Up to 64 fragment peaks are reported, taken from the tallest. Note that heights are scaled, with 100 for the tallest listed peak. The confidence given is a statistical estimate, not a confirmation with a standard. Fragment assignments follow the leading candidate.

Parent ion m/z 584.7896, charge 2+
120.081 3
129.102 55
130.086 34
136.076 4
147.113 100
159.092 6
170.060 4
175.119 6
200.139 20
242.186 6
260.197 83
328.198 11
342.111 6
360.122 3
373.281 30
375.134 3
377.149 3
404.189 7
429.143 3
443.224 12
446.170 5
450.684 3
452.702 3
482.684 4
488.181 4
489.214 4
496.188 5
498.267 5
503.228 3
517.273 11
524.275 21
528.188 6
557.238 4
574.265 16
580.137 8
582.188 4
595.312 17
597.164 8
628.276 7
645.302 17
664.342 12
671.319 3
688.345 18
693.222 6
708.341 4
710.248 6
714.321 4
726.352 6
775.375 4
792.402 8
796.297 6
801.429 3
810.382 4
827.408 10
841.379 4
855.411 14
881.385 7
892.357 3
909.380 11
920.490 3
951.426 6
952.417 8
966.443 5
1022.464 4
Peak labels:
147.113	y1 +K
260.197	y2 +L
373.281	y3 +L
524.275	y4 +C[+47.9847]
595.312	y5 +A
726.352	y6 +M
841.379	y7 +D
200.139	b2 +AK
328.198	b3 +Q
443.224	b4 +D
574.265	b5 +M
645.302	b6 +A
796.297	b7 +C[+47.9847]
909.380	b8 +L
1022.464	b9 +L
129.102	y1-H2O
130.086	y1-NH3
242.186	y2-H2O
951.426	y8-H2O
952.417	y8-NH3
557.238	b5-NH3
628.276	b6-NH3
892.357	b8-NH3
503.228	b9-NH3(2+)
881.385	a8
375.134	int. QDM
446.170	int. QDMA
Likeliest peptide: AKQDMAC[+47.9847]LLK
Chance of being right: 90%
PTMs: trioxidation on C7 | Elemental formula: C47H85N13O17S2 | Theoretical neutral mass: 1167.5628 Da | Precursor error: +1.6 ppm | Matched intensity: 70% | Precursor neutral mass: 1167.565 Da

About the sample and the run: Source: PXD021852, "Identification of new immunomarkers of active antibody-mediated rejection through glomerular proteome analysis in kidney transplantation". Biological source: Homo sapiens. Sample details: material: laser-microdissected glomeruli from FFPE kidney allograft biopsy. Digestion enzyme: trypsin. Instrument = Orbitrap Fusion Lumos.